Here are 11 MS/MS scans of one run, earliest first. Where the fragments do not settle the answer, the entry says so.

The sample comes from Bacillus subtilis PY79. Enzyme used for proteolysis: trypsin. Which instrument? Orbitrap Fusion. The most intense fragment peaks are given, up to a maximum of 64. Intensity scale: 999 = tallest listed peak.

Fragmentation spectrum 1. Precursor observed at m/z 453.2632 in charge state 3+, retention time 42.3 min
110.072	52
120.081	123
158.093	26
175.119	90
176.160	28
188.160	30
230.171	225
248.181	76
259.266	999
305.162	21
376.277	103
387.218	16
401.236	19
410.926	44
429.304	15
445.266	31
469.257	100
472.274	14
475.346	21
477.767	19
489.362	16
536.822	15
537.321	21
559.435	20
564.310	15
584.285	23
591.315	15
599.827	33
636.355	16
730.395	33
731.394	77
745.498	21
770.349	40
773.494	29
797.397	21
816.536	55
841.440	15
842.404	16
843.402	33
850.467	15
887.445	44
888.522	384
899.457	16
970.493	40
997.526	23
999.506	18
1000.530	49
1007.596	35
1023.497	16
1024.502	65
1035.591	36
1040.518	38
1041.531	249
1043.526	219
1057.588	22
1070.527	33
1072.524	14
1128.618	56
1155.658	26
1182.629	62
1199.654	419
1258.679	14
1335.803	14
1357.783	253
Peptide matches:
#1 (tmt)-K(tmt)GEDFFR as its M+1 isotope, probability 98%
Calculated mass: 1355.7603 Da
Backbone bonds with an ion: 5 of 6
Identified fragments:
* 175.12 = y1 +R
* 469.26 = y3 +FF
* 584.29 = y4 +D
* 770.35 = y6 +GE
* 773.49 = b3 +(tmt)-K(tmt)GE
* 888.52 = b4 +D
* 1035.59 = b5 +F
* 158.09 = y1-NH3
* 305.16 = y2-NH3
* 559.44 = a1
* 745.50 = a3
* 1007.60 = a5
* 120.08 = imm F
* 230.17 = tag ion

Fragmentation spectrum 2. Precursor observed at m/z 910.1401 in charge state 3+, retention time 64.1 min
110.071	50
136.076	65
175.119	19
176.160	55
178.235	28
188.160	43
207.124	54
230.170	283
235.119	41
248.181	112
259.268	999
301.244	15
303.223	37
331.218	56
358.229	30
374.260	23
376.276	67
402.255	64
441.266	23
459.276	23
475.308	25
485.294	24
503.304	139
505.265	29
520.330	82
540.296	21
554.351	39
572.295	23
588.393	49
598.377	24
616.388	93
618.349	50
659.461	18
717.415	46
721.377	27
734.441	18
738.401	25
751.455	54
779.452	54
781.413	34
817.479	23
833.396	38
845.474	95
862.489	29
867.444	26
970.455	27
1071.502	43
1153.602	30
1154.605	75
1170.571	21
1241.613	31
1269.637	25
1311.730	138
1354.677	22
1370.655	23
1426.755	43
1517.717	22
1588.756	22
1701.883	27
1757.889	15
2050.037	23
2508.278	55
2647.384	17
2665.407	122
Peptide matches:
#1 (tmt)-TATIYM(ox)TFENSK(tmt)EW(diox)GSK(tmt), probability 90%
Calculated mass: 2727.4034 Da
Backbone bonds with an ion: 11 of 16
Identified fragments:
* 376.28 = y1 +K(tmt)
* 520.33 = y3 +GS
* 738.40 = y4 +W(diox)
* 867.44 = y5 +E
* 1311.73 = y7 +SK(tmt)
* 1701.88 = y10 +FEN
* 331.22 = b1 +(tmt)-T
* 402.26 = b2 +A
* 503.30 = b3 +T
* 616.39 = b4 +I
* 779.45 = b5 +Y
* 721.38 = y4-NH3
* 485.29 = b3-H2O
* 598.38 = b4-H2O
* 862.49 = b6-CH4SO
* 303.22 = a1
* 374.26 = a2
* 475.31 = a3
* 588.39 = a4
* 751.46 = a5
* 136.08 = imm Y
* 230.17 = tag ion

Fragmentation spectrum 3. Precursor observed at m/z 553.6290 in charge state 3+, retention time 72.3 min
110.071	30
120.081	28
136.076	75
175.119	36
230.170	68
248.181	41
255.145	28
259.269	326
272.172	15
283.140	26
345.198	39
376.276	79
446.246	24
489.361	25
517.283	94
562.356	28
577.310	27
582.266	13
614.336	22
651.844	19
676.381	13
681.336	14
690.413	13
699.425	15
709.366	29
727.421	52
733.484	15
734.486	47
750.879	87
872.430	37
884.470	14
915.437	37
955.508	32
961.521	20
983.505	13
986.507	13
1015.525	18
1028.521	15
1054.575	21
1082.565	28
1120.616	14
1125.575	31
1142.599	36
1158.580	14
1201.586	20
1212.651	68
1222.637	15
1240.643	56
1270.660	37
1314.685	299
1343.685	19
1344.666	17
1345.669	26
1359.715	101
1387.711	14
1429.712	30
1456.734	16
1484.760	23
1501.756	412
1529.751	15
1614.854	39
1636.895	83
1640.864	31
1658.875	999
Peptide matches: none found

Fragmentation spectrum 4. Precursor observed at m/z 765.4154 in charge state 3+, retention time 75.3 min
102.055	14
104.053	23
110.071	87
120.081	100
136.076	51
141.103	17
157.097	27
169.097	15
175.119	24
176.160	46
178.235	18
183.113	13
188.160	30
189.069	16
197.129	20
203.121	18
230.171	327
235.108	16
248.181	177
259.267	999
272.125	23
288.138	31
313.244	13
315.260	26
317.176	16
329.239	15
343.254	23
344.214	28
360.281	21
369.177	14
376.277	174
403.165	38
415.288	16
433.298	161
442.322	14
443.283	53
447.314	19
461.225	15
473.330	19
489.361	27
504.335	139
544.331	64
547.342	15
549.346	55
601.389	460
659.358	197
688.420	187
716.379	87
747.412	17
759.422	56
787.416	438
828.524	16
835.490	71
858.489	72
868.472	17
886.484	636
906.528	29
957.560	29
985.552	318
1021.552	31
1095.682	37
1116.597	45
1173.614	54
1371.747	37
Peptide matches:
#1 (tmt)-NVTN(deam)GAVVMGVDAFSPAGK(tmt) as its M+1 isotope, probability 90%
Calculated mass: 2292.2190 Da
Backbone bonds with an ion: 18 of 18
Identified fragments:
* 376.28 = y1 +K(tmt)
* 433.30 = y2 +G
* 504.34 = y3 +A
* 601.39 = y4 +P
* 688.42 = y5 +S
* 835.49 = y6 +F
* 906.53 = y7 +A
* 1021.55 = y8 +D
* 344.21 = b1 +(tmt)-N
* 443.28 = b2 +V
* 544.33 = b3 +T
* 659.36 = b4 +N(deam)
* 716.38 = b5 +G
* 787.42 = b6 +A
* 886.48 = b7 +V
* 985.55 = b8 +V
* 1116.60 = b9 +M
* 1173.61 = b10 +G
* 868.47 = b7-H2O
* 415.29 = a2
* 759.42 = a6
* 858.49 = a7
* 957.56 = a8
* 141.10 = internal PA-CO
* 157.10 = internal GV
* 169.10 = internal PA
* 189.07 = internal MG
* 235.11 = internal FS
* 272.13 = internal GVD
* 288.14 = internal VMG
* 403.17 = internal MGVD
* 104.05 = imm M
* 120.08 = imm F
* 230.17 = tag ion

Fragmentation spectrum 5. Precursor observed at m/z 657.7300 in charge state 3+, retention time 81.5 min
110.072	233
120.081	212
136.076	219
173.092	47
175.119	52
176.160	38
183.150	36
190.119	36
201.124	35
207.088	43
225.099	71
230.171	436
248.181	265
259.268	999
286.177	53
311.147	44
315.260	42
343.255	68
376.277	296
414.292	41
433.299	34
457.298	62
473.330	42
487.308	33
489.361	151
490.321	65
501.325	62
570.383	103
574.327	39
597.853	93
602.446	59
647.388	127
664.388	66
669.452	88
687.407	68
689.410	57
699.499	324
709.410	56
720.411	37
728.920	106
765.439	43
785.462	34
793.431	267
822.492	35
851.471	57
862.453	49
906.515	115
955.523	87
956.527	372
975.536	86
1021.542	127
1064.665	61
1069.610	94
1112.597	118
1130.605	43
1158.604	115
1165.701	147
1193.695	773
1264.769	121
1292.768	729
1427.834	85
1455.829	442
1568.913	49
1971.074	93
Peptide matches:
#1 (tmt)-IASYEIN(deam)HLPLLK(tmt) as its M+1 isotope, probability 90%
Calculated mass: 1969.1654 Da
Backbone bonds with an ion: 12 of 12
Identified fragments:
* 376.28 = y1 +K(tmt)
* 489.36 = y2 +L
* 602.45 = y3 +L
* 699.50 = y4 +P
* 1064.67 = y7 +N(deam)HL
* 343.26 = b1 +(tmt)-I
* 414.29 = b2 +A
* 501.33 = b3 +S
* 664.39 = b4 +Y
* 793.43 = b5 +E
* 906.52 = b6 +I
* 1021.54 = b7 +N(deam)
* 1158.60 = b8 +H
* 315.26 = a1
* 473.33 = a3
* 765.44 = a5
* 1130.61 = a8
* 110.07 = imm H
* 136.08 = imm Y
* 230.17 = tag ion

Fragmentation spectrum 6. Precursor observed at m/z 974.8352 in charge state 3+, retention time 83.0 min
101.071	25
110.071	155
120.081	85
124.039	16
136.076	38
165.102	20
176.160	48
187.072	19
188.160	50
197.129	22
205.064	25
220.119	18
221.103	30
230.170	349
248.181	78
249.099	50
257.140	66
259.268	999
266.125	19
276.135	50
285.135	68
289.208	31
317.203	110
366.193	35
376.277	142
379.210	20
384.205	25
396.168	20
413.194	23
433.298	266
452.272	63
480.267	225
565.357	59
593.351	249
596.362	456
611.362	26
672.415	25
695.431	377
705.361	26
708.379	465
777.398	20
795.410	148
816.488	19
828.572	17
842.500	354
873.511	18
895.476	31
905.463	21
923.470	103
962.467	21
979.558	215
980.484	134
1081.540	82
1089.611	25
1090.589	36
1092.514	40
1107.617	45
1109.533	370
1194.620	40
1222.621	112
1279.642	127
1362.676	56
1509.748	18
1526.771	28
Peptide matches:
#1 (tmt)-SYIN(deam)SQGEIGM(ox)FQLQHFVYGK(tmt) as its M+1 isotope, probability 90%
Calculated mass: 2920.4835 Da
Backbone bonds with an ion: 17 of 20
Identified fragments:
* 376.28 = y1 +K(tmt)
* 433.30 = y2 +G
* 596.36 = y3 +Y
* 695.43 = y4 +V
* 842.50 = y5 +F
* 979.56 = y6 +H
* 1107.62 = y7 +Q
* 317.20 = b1 +(tmt)-S
* 480.27 = b2 +Y
* 593.35 = b3 +I
* 708.38 = b4 +N(deam)
* 795.41 = b5 +S
* 923.47 = b6 +Q
* 980.48 = b7 +G
* 1109.53 = b8 +E
* 1222.62 = b9 +I
* 1279.64 = b10 +G
* 1090.59 = y7-NH3
* 777.40 = b5-H2O
* 905.46 = b6-H2O
* 1092.51 = b8-NH3
* 1362.68 = b11-CH4SO
* 1509.75 = b12-CH4SO
* 289.21 = a1
* 452.27 = a2
* 565.36 = a3
* 895.48 = a6
* 1081.54 = a8
* 1194.62 = a9
* 187.07 = internal GE
* 205.06 = internal GM(ox)
* 257.14 = internal HF-CO
* 266.13 = internal QH
* 276.14 = internal FQ
* 285.14 = internal HF
* 379.21 = internal LQH
* 384.21 = internal HFV
* 413.19 = internal QHF
* 101.07 = imm Q
* 110.07 = imm H
* 120.08 = imm F
* 136.08 = imm Y
* 230.17 = tag ion

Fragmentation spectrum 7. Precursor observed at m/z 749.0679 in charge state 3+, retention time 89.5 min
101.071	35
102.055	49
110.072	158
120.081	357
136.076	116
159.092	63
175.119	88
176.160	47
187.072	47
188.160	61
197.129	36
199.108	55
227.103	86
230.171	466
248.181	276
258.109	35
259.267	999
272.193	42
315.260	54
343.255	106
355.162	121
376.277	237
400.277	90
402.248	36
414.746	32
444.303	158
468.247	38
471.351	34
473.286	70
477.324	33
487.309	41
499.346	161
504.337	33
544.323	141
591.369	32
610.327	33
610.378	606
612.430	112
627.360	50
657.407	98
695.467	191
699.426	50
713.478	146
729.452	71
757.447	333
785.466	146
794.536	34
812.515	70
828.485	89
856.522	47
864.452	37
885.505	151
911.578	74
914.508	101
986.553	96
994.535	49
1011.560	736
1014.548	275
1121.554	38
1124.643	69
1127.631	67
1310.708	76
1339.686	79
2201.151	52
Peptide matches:
#1 (tmt)-ITP(ox)C(cam)FAGELPEQLAALNR, probability 75%
Identified fragments:
* 175.12 = y1 +R
* 402.25 = y3 +LN
* 473.29 = y4 +A
* 544.32 = y5 +A
* 657.41 = y6 +L
* 785.47 = y7 +Q
* 914.51 = y8 +E
* 1011.56 = y9 +P
* 1124.64 = y10 +L
* 1310.71 = y12 +GE
* 343.26 = b1 +(tmt)-I
* 444.30 = b2 +T
* 864.45 = b5 +P(ox)C(cam)F
* 1121.55 = b8 +AGE
* 994.54 = y9-NH3
* 315.26 = a1
* 258.11 = internal AGE
* 355.16 = internal PEQ
* 468.25 = internal LPEQ
* 101.07 = imm Q
* 102.06 = imm E
* 120.08 = imm F
* 230.17 = tag ion

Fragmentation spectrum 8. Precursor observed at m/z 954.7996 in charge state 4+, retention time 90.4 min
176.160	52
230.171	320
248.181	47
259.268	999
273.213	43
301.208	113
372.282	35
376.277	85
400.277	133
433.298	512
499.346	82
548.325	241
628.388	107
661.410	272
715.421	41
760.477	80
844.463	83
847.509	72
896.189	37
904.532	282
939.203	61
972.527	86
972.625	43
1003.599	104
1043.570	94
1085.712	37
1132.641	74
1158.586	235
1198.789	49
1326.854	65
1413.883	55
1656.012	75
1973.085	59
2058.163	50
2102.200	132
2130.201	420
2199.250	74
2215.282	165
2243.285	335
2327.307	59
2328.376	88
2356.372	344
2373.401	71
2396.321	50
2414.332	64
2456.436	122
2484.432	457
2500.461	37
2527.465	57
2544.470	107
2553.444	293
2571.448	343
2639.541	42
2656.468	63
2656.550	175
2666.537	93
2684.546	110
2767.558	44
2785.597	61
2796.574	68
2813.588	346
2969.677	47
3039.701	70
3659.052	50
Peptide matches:
#1 (tmt)-AVVESEQAN(deam)K(tmt)K(tmt)QELLQSLEVGSVLDGK(tmt), probability 95%
Calculated mass: 3815.1703 Da
Backbone bonds with an ion: 22 of 26
Identified fragments:
* 376.28 = y1 +K(tmt)
* 433.30 = y2 +G
* 548.33 = y3 +D
* 661.41 = y4 +L
* 760.48 = y5 +V
* 847.51 = y6 +S
* 904.53 = y7 +G
* 1003.60 = y8 +V
* 1132.64 = y9 +E
* 301.21 = b1 +(tmt)-A
* 400.28 = b2 +V
* 499.35 = b3 +V
* 628.39 = b4 +E
* 715.42 = b5 +S
* 844.46 = b6 +E
* 972.53 = b7 +Q
* 1158.59 = b9 +AN(deam)
* 2130.20 = b13
* 2243.29 = b14 +L
* 2356.37 = b15 +L
* 2484.43 = b16 +Q
* 2571.45 = b17 +S
* 2684.55 = b18 +L
* 2813.59 = b19 +E
* 2969.68 = b21 +VG
* 2553.44 = b17-H2O
* 2666.54 = b18-H2O
* 2796.57 = b19-NH3
* 3039.70 = b22-NH3
* 273.21 = a1
* 372.28 = a2
* 2102.20 = a13
* 2215.28 = a14
* 2328.38 = a15
* 2456.44 = a16
* 2656.55 = a18
* 2785.60 = a19
* 972.63 = internal K(tmt)K(tmt)QE
* 230.17 = tag ion

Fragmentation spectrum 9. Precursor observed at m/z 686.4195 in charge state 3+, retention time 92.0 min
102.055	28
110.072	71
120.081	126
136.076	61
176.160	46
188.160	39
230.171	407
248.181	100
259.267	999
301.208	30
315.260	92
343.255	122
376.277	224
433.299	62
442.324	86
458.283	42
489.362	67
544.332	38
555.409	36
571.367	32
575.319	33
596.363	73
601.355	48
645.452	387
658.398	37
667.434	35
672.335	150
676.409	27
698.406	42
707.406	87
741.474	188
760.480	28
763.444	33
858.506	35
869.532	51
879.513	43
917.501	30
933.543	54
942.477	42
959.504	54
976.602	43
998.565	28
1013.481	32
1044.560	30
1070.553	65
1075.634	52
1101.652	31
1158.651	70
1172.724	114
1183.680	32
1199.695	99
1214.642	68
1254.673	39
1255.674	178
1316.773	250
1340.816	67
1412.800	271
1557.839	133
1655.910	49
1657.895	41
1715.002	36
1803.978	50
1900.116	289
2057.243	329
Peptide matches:
#1 (tmt)-IVIADAGLPVPDGVLK(tmt) + a sodium ion in place of a proton (+21.982 Da) (site open), probability 90%
Identified fragments:
* 376.28 = y1 +K(tmt)
* 489.36 = y2 +L
* 645.45 = y4 +GV
* 879.51 = y6 +PD(na)
* 1075.63 = y8 +PV
* 1316.77 = y11 +AGL
* 1715.00 = y15
* 343.26 = b1 +(tmt)-I
* 442.32 = b2 +V
* 555.41 = b3 +I
* 741.47 = b5 +AD
* 869.53 = b7 +AG
* 1412.80 = b12
* 707.41 = y12-H2O++
* 315.26 = a1
* 2057.24 = precursor
* 230.17 = tag ion

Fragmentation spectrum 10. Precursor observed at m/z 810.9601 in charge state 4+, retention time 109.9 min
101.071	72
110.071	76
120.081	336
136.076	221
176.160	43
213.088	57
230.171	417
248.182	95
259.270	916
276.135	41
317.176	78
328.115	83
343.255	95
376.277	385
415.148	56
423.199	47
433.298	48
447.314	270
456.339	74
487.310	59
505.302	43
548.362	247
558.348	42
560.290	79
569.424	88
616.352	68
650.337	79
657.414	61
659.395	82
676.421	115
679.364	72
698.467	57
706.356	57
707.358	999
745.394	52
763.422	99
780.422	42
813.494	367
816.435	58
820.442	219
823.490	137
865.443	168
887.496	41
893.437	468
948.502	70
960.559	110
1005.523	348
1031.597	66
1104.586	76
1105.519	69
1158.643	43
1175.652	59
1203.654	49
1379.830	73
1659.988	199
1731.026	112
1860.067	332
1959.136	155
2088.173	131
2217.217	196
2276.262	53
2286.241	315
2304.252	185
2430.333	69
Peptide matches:
#1 (tmt)-DGTGFIQGVVVK(tmt)AEVEESIFQTAK(tmt) as its M+1 isotope, probability 99%
Calculated mass: 3238.8058 Da
Backbone bonds with an ion: 19 of 23
Identified fragments:
* 376.28 = y1 +K(tmt)
* 447.31 = y2 +A
* 548.36 = y3 +T
* 676.42 = y4 +Q
* 823.49 = y5 +F
* 560.29 = b4
* 707.36 = b5 +F
* 820.44 = b6 +I
* 948.50 = b7 +Q
* 1005.52 = b8 +G
* 1104.59 = b9 +V
* 1203.65 = b10 +V
* 1659.99 = b12 +VK(tmt)
* 1731.03 = b13 +A
* 1860.07 = b14 +E
* 1959.14 = b15 +V
* 2088.17 = b16 +E
* 2217.22 = b17 +E
* 2304.25 = b18 +S
* 659.40 = y4-NH3
* 2286.24 = b18-H2O
* 679.36 = a5
* 2276.26 = a18
* 276.14 = internal FQ
* 558.35 = internal K(tmt)AE
* 657.41 = internal VK(tmt)AE
* 101.07 = imm Q
* 120.08 = imm F
* 230.17 = tag ion

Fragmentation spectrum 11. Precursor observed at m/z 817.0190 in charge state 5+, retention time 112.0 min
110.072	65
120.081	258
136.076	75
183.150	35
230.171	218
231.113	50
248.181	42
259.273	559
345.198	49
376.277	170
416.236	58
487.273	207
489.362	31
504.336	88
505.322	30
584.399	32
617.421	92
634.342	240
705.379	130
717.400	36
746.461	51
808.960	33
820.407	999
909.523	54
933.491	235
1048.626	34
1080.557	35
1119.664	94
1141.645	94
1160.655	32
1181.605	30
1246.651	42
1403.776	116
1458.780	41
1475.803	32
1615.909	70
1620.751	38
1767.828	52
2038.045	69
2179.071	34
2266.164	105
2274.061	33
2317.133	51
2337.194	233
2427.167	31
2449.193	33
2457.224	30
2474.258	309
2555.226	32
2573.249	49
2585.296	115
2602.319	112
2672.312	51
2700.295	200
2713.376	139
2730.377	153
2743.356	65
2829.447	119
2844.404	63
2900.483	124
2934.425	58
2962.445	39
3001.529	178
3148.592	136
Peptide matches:
#1 (tmt)-DAAFADIFTAVQQHAVEAERYDYVPLYEIQK(tmt) plus a sodium ion in place of a proton (+21.982 Da), site not determined, probability 90%
Identified fragments:
* 376.28 = y1 +K(tmt)
* 504.34 = y2 +Q
* 617.42 = y3 +I
* 746.46 = y4 +E
* 909.52 = y5 +Y
* 1119.66 = y7 +PL
* 2038.05 = y14
* 2266.16 = y16 +VE
* 2337.19 = y17 +A
* 2474.26 = y18 +H
* 2602.32 = y19 +Q
* 2730.38 = y20 +Q
* 2829.45 = y21 +V
* 2900.48 = y22 +A
* 3001.53 = y23 +T
* 3148.59 = y24 +F
* 345.20 = b1 +(tmt)-D
* 416.24 = b2 +A
* 487.27 = b3 +A
* 634.34 = b4 +F
* 705.38 = b5 +A
* 820.41 = b6 +D
* 933.49 = b7 +I
* 1080.56 = b8 +F
* 1181.61 = b9 +T
* 2700.30 = b22
* 2962.45 = b24 +YV
* 2457.22 = y18-NH3
* 2585.30 = y19-NH3
* 2672.31 = a22
* 2934.43 = a24
* 110.07 = imm H
* 120.08 = imm F
* 136.08 = imm Y
* 230.17 = tag ion